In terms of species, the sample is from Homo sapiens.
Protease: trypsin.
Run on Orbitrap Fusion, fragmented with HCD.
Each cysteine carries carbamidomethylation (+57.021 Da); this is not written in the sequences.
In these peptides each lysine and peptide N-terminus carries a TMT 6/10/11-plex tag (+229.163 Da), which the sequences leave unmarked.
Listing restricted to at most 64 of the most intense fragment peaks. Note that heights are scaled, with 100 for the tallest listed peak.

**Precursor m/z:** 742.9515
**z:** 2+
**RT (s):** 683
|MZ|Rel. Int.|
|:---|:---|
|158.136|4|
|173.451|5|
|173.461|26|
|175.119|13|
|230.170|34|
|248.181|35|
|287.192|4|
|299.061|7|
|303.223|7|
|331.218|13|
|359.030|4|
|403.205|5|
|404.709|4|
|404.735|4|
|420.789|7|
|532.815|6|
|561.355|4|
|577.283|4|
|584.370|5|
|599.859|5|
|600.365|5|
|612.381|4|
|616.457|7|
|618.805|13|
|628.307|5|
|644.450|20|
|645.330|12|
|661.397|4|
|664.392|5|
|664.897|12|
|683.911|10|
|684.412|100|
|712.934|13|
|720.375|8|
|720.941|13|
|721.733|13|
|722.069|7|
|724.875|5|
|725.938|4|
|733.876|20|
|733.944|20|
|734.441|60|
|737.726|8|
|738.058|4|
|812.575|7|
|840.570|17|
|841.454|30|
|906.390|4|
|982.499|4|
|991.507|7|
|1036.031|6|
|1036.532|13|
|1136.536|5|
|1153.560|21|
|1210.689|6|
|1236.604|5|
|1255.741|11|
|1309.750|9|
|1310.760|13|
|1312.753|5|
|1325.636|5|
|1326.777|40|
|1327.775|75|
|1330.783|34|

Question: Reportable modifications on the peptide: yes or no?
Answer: No modifications to list.

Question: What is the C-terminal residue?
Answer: R, that is, arginine.

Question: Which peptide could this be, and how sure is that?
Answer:
1. GKPVPTQGSR (confidence 0.99)

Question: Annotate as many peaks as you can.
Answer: 175.119 -> y1, 645.330 -> y6, 841.454 -> y8, 599.859 -> y9++, 287.192 -> b1, 644.450 -> b2, 840.570 -> b4, 612.381 -> b8++, 628.307 -> y6-NH3, 616.457 -> a2, 812.575 -> a4, 733.944 -> precursor-H2O++, 734.441 -> precursor-NH3++, 230.170 -> cleaved tag, 600.365 -> y9++ isotope

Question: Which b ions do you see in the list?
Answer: b1, b2, b4 and b8.

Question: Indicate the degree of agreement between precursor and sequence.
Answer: Calculation gives m/z 742.9511, hence an error of +0.5 ppm.

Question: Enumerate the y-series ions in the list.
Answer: y1, y6, y8 and y9.

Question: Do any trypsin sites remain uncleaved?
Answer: No site was missed.